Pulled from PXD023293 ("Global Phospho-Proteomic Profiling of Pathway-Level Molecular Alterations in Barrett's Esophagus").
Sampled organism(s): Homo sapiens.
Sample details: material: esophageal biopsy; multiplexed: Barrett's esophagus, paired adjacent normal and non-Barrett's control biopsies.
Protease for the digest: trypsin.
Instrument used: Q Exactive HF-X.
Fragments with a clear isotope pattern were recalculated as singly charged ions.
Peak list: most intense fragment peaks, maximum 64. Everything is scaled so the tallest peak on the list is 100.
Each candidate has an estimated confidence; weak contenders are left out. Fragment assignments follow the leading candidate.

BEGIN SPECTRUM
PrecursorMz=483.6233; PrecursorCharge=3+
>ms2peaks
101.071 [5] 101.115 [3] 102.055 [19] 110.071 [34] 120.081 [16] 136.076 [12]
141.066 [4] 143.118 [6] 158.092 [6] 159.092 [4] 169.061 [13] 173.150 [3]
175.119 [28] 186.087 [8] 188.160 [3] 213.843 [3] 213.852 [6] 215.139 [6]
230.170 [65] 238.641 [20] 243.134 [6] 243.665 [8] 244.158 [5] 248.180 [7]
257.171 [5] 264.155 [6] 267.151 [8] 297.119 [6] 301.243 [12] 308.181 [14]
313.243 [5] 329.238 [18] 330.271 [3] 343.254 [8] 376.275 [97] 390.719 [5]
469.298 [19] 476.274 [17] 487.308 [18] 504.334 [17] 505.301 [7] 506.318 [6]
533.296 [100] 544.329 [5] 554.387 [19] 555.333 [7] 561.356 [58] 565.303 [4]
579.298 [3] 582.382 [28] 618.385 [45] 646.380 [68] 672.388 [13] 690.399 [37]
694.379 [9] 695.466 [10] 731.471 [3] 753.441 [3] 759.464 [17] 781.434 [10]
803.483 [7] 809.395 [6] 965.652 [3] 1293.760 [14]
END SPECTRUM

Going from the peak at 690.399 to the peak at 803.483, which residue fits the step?
The residue matching the gap of 113.084 is leucine or isoleucine (L/I), residue mass 113.084.

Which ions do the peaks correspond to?
y1 +K[+229.1629] = 376.275; y2 +Q = 504.334; y3 +G = 561.356; y4 +E = 690.399; y5 +I = 803.483; b1 +[+229.1629]-V = 329.238; b2 +M[+15.9949] = 476.274; b3 +G = 533.296; b4 +L = 646.380; b5 +I = 759.464; y2-NH3 = 487.308; y2-NH3^2 = 244.158; y3-NH3 = 544.329; y4-H2O = 672.388; b3-CH4SO = 469.298; b4-CH4SO = 582.382; b5-CH4SO = 695.466; a1 = 301.243; a3 = 505.301; a4 = 618.385; a5 = 731.471; int GQ-CO = 158.092; int GQ = 186.087; int IE-CO = 215.139; int IE = 243.134; Q immonium = 101.071; E immonium = 102.055; cleaved tag = 230.170

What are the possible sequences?
[+229.1629]-VM[+15.9949]GLIEGQK[+229.1629]
How sure: 0.99

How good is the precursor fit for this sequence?
Theoretical m/z 483.6231; mass error +0.4 ppm.

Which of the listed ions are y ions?
y1, y2, y3, y4 and y5.

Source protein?
Aldehyde dehydrogenase, dimeric NADP-preferring (ALDH3A1, P30838), residues 294 to 302.